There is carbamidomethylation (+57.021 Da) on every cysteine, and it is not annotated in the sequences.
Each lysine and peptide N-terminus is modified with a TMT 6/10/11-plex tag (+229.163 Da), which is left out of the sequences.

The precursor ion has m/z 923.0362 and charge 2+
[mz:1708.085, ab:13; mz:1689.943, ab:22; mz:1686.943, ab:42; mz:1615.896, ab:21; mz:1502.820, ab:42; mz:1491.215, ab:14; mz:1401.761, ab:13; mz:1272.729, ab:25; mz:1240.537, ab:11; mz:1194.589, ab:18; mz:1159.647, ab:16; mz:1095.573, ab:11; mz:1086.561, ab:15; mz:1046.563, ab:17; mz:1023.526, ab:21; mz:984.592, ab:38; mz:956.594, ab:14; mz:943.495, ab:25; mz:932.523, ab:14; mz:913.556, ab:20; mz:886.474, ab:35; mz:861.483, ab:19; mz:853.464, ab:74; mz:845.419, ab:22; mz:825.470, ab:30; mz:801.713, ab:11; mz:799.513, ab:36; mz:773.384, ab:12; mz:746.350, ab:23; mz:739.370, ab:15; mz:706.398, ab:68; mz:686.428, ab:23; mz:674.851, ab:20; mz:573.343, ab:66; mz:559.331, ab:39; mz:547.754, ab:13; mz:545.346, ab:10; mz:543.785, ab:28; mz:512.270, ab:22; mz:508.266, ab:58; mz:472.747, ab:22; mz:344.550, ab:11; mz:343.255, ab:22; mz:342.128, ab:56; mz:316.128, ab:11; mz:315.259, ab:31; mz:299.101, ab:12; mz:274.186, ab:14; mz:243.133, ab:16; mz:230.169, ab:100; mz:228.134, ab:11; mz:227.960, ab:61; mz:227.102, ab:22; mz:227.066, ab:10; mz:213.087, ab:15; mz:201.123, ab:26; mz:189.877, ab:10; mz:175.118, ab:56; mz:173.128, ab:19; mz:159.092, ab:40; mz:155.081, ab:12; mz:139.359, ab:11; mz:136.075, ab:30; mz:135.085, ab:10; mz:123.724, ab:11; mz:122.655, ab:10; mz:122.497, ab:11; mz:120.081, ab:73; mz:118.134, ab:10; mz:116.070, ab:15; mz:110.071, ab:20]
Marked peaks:
mz,ion
120.081,imm F
175.118,y1
230.169,intact tag
315.259,a1
343.255,b1
545.346,a3
573.343,b3
686.428,b4
799.513,b5
861.483,y7
913.556,b6
932.523,y8
956.594,a7
984.592,b7
1046.563,y9
1159.647,y10
1272.729,y11
1401.761,y12
1502.820,y13
Proposed peptides:
1. LTELLNAPLFESLR: 99%
Mods: only the fixed ones; Formula: C82[13C]4H142N19[15N]O24; Explained intensity: 35%; Bond coverage: 8 of 13; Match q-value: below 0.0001; Source protein: Putative fatty acyl-CoA reductase CG5065 (CG5065, A1ZAI5); Residues: 171-184; Precursor neutral mass: 1844.058 Da; Stretches of unproven order: P8-L13

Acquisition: Organism(s): Drosophila melanogaster. Recorded for this sample: material: embryos; time: 18-24 h after egg laying; extract: anti-HA immunoprecipitation; mixed conditions: BRWD3-HA IP and Oregon-R control IP, 3 replicates each. The protein sample was treated with trypsin for digestion. Spectra from Orbitrap Fusion, fragmentation method HCD.